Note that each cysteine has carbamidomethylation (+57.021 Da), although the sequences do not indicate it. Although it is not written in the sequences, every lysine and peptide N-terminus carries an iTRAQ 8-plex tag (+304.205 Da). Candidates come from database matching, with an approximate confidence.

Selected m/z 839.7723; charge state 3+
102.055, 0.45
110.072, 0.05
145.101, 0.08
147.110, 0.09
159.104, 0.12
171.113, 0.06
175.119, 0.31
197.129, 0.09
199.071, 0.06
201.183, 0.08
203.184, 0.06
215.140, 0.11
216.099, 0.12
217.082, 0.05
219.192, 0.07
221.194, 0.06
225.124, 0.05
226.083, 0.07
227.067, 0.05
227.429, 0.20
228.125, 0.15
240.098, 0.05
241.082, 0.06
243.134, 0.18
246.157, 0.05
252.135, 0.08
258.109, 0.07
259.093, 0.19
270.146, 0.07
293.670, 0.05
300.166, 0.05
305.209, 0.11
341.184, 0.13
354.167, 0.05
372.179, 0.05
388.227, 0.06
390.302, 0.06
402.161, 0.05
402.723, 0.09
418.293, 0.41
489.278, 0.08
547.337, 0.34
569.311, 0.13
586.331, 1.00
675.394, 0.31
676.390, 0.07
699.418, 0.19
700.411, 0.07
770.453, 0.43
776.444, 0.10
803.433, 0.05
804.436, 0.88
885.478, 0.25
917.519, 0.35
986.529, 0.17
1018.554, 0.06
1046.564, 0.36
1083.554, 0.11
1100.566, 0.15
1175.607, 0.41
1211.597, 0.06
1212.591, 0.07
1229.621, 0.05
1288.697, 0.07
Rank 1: LEQEIEELENTDALPTAAAR, 0.99
Modifications: only the fixed ones
Formula: C100[13C]7H177N28[15N]O40
Theoretical neutral mass: 2516.2913 Da
Error: +1.5 ppm
Intensity explained: 83%
Cleavages seen: 18 of 19
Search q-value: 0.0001
Residues the ladder does not order: none
Peak labels:
| m/z | ion |
|---|---|
| 175.12 | y1 +R |
| 246.16 | y2 +A |
| 388.23 | y4 +AA |
| 489.28 | y5 +T |
| 586.33 | y6 +P |
| 293.67 | y6 2+ |
| 699.42 | y7 +L |
| 770.45 | y8 +A |
| 885.48 | y9 +D |
| 986.53 | y10 +T |
| 1100.57 | y11 +N |
| 1229.62 | y12 +E |
| 418.29 | b1 +L |
| 547.34 | b2 +E |
| 675.39 | b3 +Q |
| 804.44 | b4 +E |
| 917.52 | b5 +I |
| 1046.56 | b6 +E |
| 1175.61 | b7 +E |
| 1288.70 | b8 +L |
| 300.17 | y3-NH3 |
| 569.31 | y6-NH3 |
| 1083.55 | y11-NH3 |
| 1211.60 | y12-H2O |
| 1212.59 | y12-NH3 |
| 390.30 | a1 |
| 776.44 | a4 |
| 199.07 | int. TD-H2O |
| 215.14 | int. EI-CO |
| 216.10 | int. NT |
| 217.08 | int. TD |
| 225.12 | int. EI-H2O |
| 240.10 | int. EQ-H2O |
| 241.08 | int. EE-H2O |
| 243.13 | int. EI |
| 252.14 | int. PTA-H2O |
| 258.11 | int. EQ |
| 259.09 | int. EE |
| 270.15 | int. PTA |
| 341.18 | int. PTAA |
| 354.17 | int. EIE-H2O |
| 372.18 | int. EIE |
| 402.16 | int. NTDA |
| 102.06 | E immonium |

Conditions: Sampled organism(s): Capra hircus. The sample: strain: Anhui white goat; material: ovary; itraq mix: prepubertal and pubertal ovaries. Digestion enzyme: trypsin. The instrument in this experiment was Q Exactive HF.